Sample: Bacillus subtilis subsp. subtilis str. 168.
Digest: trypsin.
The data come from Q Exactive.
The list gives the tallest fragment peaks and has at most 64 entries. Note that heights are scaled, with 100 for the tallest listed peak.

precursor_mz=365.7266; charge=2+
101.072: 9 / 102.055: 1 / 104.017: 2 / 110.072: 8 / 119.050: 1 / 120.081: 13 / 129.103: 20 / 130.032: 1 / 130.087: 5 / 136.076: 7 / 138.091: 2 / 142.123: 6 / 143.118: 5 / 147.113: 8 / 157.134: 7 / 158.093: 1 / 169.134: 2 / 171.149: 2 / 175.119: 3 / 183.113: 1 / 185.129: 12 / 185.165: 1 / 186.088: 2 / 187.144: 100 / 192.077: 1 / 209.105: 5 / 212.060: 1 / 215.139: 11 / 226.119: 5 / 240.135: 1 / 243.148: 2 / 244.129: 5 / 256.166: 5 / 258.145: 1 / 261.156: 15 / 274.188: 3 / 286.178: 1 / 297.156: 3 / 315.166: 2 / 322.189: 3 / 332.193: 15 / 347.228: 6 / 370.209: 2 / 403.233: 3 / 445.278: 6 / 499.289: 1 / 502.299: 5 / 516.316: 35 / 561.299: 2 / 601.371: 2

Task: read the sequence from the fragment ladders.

Given a precursor m/z of 365.7266 and a charge of 2+, the neutral mass equals 729.439 Da.

y ladder from the C-terminus, baseline water + proton = 19.018:
y1 147.113: +128.095 = K
y2 261.156: +114.043 = N
y3 332.193: +71.037 = A
y4 445.278: +113.085 = L/I
y5 516.316: +71.038 = A
Gap between the last y ion and the whole peptide (MH+): 214.13 = a gap, perhaps L/I + T

The b series goes from the N-terminus, and its starting value is a proton (1.007):
b2 215.139: +214.132 = a gap, perhaps L/I + T
b3 286.178: +71.039 = A

That gives [gap 214.132]ALANK; these steps do not settle the rest. Each L may be isoleucine.

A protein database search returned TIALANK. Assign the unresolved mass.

214.132 Da is TI, whose residues add up to 214.132.
Calculated mass 729.438 Da; observed 729.439 Da.

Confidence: 0.99
Annotated peaks: {"129.103": "y1-H2O", "130.087": "y1-NH3", "147.113": "y1", "157.134": "internal IA-CO", "158.093": "internal AN-CO", "185.129": "internal IA", "186.088": "internal AN", "187.144": "a2", "215.139": "b2", "243.148": "y2-H2O", "244.129": "y2-NH3", "256.166": "internal ALA", "261.156": "y2", "286.178": "b3", "315.166": "y3-NH3", "332.193": "y3", "370.209": "internal ALAN", "445.278": "y4", "499.289": "y5-NH3", "516.316": "y5"}